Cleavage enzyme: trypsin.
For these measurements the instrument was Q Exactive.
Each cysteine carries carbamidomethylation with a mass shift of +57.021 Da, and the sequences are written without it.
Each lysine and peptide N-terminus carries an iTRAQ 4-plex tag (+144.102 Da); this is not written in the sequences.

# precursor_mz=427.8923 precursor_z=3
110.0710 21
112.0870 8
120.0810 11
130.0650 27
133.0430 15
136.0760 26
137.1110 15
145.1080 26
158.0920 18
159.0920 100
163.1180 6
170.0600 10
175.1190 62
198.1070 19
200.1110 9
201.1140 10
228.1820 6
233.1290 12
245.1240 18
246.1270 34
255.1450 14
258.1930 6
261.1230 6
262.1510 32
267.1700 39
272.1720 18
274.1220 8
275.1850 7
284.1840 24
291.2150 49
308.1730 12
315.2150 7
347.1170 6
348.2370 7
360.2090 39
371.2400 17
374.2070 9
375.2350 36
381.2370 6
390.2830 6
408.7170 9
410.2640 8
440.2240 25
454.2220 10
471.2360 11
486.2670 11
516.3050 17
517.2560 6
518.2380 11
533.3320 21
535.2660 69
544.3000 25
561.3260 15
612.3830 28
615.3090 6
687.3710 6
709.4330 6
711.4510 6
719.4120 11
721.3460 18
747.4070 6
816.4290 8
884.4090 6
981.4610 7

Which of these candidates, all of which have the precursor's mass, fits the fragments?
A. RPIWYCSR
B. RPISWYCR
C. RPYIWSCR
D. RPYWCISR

D
The matched b and y ions number 4 for A, 3 for B, 5 for C and 11 for D.

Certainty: confident
Marked peaks:
175.1190  y(1)
262.1510  y(2)
375.2350  y(3)
535.2660  y(4)
721.3460  y(5)
884.4090  y(6)
981.4610  y(7)
561.3260  b(3)
747.4070  b(4)
374.2070  b(4)++
454.2220  b(5)++
158.0920  y(1)-NH3
245.1240  y(2)-NH3
517.2560  y(4)-H2O
518.2380  y(4)-NH3
381.2370  b(2)-NH3
544.3000  b(3)-NH3
533.3320  a(3)
719.4120  a(4)
233.1290  internal PY-CO
246.1270  internal CI-CO
261.1230  internal PY
274.1220  internal CI
347.1170  internal WC
112.0870  Imm-R-NH3
133.0430  Imm-C(cam)
136.0760  Imm-Y
159.0920  Imm-W
145.1080  intact tag